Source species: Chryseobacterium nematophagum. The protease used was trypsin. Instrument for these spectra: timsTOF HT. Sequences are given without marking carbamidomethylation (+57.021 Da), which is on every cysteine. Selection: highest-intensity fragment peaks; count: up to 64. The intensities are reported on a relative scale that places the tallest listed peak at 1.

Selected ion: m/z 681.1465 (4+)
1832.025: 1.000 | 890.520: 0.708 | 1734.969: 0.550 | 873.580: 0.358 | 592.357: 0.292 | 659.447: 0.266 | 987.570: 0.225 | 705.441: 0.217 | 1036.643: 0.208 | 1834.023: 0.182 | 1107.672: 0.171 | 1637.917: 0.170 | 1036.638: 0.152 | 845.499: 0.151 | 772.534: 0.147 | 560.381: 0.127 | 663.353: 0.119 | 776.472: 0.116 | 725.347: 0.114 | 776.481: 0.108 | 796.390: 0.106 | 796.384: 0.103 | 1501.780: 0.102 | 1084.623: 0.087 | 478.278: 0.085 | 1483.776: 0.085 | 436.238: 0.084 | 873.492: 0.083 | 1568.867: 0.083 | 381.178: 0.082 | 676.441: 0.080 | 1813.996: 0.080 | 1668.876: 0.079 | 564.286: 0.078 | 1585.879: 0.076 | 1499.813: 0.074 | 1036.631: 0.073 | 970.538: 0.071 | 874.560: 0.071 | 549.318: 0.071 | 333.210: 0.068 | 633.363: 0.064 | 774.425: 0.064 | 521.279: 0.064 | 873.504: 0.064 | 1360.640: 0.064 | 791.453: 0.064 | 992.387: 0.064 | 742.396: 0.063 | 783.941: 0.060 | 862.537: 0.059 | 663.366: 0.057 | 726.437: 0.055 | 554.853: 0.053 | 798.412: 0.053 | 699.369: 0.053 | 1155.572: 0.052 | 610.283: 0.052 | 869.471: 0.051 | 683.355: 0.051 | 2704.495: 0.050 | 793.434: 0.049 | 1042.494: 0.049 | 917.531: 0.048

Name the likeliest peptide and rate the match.
VKVQHIANPPADGSSIAYTLVKVVSK
Estimated confidence: high, 90%

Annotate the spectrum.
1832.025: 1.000 [y18] | 890.520: 0.708 [b8] | 1734.969: 0.550 [y17] | 873.580: 0.358 [y8] | 592.357: 0.292 [b5] | 659.447: 0.266 [y6] | 987.570: 0.225 [b9] | 705.441: 0.217 [b6] | 1036.643: 0.208 [none] | 1834.023: 0.182 [none] | 1107.672: 0.171 [y10] | 1637.917: 0.170 [y16] | 1036.638: 0.152 [y9] | 845.499: 0.151 [none] | 772.534: 0.147 [y7] | 560.381: 0.127 [y5] | 663.353: 0.119 [none] | 776.472: 0.116 [none] | 725.347: 0.114 [none] | 776.481: 0.108 [b7] | 796.390: 0.106 [none] | 796.384: 0.103 [none] | 1501.780: 0.102 [b15] | 1084.623: 0.087 [b10] | 478.278: 0.085 [int VQHI] | 1483.776: 0.085 [b15-H2O] | 436.238: 0.084 [none] | 873.492: 0.083 [b8-NH3] | 1568.867: 0.083 [none] | 381.178: 0.082 [int PPAD] | 676.441: 0.080 [none] | 1813.996: 0.080 [y18-H2O] | 1668.876: 0.079 [b17-NH3] | 564.286: 0.078 [none] | 1585.879: 0.076 [none] | 1499.813: 0.074 [none] | 1036.631: 0.073 [none] | 970.538: 0.071 [b9-NH3] | 874.560: 0.071 [none] | 549.318: 0.071 [none] | 333.210: 0.068 [y3] | 633.363: 0.064 [none] | 774.425: 0.064 [none] | 521.279: 0.064 [none] | 873.504: 0.064 [none] | 1360.640: 0.064 [none] | 791.453: 0.064 [none] | 992.387: 0.064 [none] | 742.396: 0.063 [b15-H2O(2+)] | 783.941: 0.060 [y15(2+)] | 862.537: 0.059 [none] | 663.366: 0.057 [none] | 726.437: 0.055 [y14(2+)] | 554.853: 0.053 [none] | 798.412: 0.053 [none] | 699.369: 0.053 [b14-NH3(2+)] | 1155.572: 0.052 [none] | 610.283: 0.052 [none] | 869.471: 0.051 [none] | 683.355: 0.051 [none] | 2704.495: 0.050 [none] | 793.434: 0.049 [none] | 1042.494: 0.049 [none] | 917.531: 0.048 [none]

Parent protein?
DUF4377 domain-containing protein (D1631_09480, A0A3M7TF52), residues 92 to 117; it is shared, with other genes numbering 1.

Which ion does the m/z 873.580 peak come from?
Ion: y8. m/z: 873.580. Corresponds to the last 8 residues (TLVKVVSK), charge 1+.